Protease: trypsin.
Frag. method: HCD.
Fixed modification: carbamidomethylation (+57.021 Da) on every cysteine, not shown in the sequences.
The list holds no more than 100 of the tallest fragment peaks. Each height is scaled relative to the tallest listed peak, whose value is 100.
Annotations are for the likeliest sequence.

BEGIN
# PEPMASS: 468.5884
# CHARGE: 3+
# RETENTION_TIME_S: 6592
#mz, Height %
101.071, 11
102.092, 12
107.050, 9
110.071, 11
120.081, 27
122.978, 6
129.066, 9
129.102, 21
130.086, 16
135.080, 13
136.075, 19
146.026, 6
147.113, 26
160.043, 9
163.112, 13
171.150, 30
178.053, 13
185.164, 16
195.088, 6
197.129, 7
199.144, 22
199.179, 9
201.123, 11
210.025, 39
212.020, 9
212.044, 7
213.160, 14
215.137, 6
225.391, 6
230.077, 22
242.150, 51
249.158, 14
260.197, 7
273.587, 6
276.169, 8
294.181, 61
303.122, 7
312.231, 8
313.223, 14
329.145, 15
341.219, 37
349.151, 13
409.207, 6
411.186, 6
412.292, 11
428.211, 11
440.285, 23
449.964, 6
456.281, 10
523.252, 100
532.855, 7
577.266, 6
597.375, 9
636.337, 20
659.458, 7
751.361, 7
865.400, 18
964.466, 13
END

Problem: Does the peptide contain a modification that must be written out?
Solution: No modifications to list.

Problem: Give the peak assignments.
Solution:
y5	523.25
y2	294.18
b3	242.15
b4	341.22
internal VV-CO	171.15
imm F	120.08
y1	147.11
b5	440.29
internal VV	199.14
internal ND	230.08
y1-H2O	129.10
y6	636.34
y8	865.40
internal LV-CO	185.16
y1-NH3	130.09
internal VND	329.15
a4	313.22
internal LV	213.16
y9	964.47
a5	412.29
a2	101.07
internal VVND	428.21
b2	129.07
internal LVV	312.23
y2-H2O	276.17
y7	751.36
y3	409.21

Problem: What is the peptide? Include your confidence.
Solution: GALVVVNDLGGDFK
Est. probability: 99%

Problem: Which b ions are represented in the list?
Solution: b2, b3, b4 and b5.

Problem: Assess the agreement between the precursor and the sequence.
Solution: The mass error is -1.6 ppm, as the calculated m/z is 468.5892.

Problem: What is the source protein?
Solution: Peroxisomal multifunctional enzyme type 2 (HSD17B4, P51659), residues 33 to 46.

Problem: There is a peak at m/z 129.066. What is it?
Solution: m/z 129.066, ion b2, the first 2 residues (GA), charge 1+.